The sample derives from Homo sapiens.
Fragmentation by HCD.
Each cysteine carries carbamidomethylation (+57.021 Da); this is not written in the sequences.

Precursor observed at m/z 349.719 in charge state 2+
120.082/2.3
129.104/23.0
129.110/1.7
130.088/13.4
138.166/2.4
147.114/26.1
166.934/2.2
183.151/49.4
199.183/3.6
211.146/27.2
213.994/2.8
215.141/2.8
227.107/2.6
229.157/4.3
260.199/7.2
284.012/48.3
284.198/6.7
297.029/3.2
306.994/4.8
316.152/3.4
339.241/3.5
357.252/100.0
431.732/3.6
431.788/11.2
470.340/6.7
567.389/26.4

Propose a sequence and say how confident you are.
* MPLPLK (prob. 99%)

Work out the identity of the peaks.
{"129.104": "y_1-H2O", "130.088": "y_1-NH3", "147.114": "y_1", "183.151": "internal PL-CO", "211.146": "internal PL", "260.199": "y_2", "284.198": "y_5²⁺", "339.241": "y_3-H2O", "357.252": "y_3", "470.340": "y_4", "567.389": "y_5"}